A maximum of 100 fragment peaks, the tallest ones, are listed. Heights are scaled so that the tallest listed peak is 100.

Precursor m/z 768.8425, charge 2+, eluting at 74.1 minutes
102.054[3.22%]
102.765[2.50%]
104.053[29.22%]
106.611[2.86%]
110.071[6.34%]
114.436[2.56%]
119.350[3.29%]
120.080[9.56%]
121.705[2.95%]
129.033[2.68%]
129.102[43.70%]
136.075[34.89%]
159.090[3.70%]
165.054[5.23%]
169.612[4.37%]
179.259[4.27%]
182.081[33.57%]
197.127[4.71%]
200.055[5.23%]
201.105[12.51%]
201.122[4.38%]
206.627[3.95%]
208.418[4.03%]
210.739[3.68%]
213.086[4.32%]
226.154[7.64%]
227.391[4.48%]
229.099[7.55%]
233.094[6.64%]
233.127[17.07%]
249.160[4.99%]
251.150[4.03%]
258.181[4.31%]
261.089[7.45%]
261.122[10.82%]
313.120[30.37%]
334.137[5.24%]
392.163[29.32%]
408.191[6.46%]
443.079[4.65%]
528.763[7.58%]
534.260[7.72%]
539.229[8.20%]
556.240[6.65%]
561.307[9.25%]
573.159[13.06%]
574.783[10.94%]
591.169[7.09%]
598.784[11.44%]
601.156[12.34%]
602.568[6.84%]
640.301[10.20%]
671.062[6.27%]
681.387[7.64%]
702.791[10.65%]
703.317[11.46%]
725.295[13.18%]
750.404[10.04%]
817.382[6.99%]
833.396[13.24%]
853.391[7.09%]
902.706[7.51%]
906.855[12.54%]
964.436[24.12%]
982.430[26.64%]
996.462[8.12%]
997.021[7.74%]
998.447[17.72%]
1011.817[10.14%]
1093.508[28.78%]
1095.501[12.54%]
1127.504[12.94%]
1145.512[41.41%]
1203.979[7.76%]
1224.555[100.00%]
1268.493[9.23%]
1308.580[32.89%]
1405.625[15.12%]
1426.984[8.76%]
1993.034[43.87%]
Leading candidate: MPYFGEKEIEMY
Match confidence: very high, 99%
Close rivals: none found
PTMs: none
Chemical formula: C71H101N13O21S2
Precursor mass error: +1.8 ppm
Share of listed intensity explained: 52%
Backbone bonds with an ion: 9 of 11
Protein: Unconventional myosin-Ie (MYO1E, Q12965)
Location: 65-76
Neutral mass: 1535.670 Da
Order not shown by the fragments: G5-E6, I9-E10
Explained peaks: 182.081 is y1 +Y; 313.120 is y2 +M; 998.447 is y8; 1145.512 is y9 +F; 1308.580 is y10 +Y; 1405.625 is y11 +P; 703.317 is y11^2+; 229.099 is b2 +MP; 392.163 is b3 +Y; 539.229 is b4 +F; 725.295 is b6 +GE; 853.391 is b7 +K; 982.430 is b8 +E; 1224.555 is b10 +IE; 1127.504 is y9-H2O; 201.105 is a2; 233.094 is int(EM-CO); 233.127 is int(PY-CO); 261.089 is int(EM); 261.122 is int(PY); 334.137 is int(FGE); 408.191 is int(PYF); 102.054 is imm(E); 104.053 is imm(M); 120.080 is imm(F); 136.075 is imm(Y)

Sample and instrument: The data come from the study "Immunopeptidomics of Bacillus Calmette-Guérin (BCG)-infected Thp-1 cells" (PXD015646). Experimental condition: organism: Homo sapiens infected with Mycobacterium bovis BCG; strain: THP-1; material: macrophage-like cells (PMA-differentiated); treatment: infection with BCG-GFP; extract: HLA class I-bound peptides (W6/32 immunoprecipitation); fraction: pooled even HPLC fractions. Digestion protocol: none (no protease). Data were collected on Orbitrap Fusion Lumos.